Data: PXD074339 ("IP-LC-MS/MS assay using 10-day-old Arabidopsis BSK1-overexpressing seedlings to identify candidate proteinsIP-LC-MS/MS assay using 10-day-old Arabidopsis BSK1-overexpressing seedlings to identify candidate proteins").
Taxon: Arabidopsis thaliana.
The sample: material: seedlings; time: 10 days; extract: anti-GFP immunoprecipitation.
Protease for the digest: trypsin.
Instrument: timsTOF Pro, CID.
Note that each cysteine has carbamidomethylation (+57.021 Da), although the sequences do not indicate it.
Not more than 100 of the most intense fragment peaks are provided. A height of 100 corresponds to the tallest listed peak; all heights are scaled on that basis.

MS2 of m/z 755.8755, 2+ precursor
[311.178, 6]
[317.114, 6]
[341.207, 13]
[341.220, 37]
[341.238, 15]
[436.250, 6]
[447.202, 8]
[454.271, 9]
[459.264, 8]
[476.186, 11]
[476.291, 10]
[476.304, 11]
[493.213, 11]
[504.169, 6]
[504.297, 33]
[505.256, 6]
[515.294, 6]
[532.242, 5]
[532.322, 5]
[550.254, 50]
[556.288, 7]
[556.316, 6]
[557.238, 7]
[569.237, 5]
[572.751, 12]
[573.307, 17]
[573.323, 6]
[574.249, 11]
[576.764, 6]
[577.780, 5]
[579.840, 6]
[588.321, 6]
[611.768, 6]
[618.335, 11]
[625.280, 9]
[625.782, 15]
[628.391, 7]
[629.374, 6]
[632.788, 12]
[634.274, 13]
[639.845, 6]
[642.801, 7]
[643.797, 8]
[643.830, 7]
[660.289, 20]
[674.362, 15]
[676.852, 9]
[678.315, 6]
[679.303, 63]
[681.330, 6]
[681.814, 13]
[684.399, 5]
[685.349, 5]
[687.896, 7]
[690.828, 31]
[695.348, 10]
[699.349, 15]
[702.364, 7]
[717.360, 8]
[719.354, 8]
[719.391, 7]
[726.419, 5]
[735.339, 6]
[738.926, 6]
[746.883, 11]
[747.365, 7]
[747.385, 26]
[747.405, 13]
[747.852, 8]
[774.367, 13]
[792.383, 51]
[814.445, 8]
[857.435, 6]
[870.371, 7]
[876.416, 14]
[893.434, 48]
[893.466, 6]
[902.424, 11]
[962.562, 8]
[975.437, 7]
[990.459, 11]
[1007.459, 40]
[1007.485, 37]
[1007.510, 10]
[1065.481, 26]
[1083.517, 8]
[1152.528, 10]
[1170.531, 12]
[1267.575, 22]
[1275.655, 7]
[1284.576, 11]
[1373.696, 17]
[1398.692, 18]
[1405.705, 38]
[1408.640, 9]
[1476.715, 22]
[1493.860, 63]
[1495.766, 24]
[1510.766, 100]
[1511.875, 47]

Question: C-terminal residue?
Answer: It is serine (S).

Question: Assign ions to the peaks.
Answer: 550.25 -> y5+, 679.30 -> y6+, 792.38 -> y7+, 893.43 -> y8+, 1007.46 -> y9+, 1170.53 -> y10+, 1284.58 -> y11+, 642.80 -> y11++, 699.35 -> y12++, 341.22 -> b3+, 504.30 -> b4+, 618.34 -> b5+, 719.39 -> b6+, 1405.71 -> b12+, 317.11 -> y3-H2O+, 532.24 -> y5-H2O+, 774.37 -> y7-H2O+, 876.42 -> y8-NH3+, 990.46 -> y9-NH3+, 1152.53 -> y10-H2O+, 576.76 -> y10-H2O++, 1267.58 -> y11-NH3+, 634.27 -> y11-NH3++, 690.83 -> y12-NH3++, 702.36 -> b6-NH3+, 814.45 -> b7-H2O+, 476.29 -> a4+, 746.88 -> p-H2O++, 747.37 -> p-NH3++, 1510.77 -> p+, 493.21 -> int NYNT

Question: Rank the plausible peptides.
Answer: LLNYNTLEKSDNS
Conf.: secure, 99%

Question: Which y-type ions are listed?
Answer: y5, y6, y7, y8, y9, y10, y11 and y12.

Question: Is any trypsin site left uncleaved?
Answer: Cleavage did not occur after K9; the total is 1.

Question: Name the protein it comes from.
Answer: DNA-directed RNA polymerases II, IV and V subunit 10 (NRPB10, Q8LFJ6), residues 59 to 71.

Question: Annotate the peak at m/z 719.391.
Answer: The peak at m/z 719.391 is b6+: the first 6 residues (LLNYNT), charge 1+.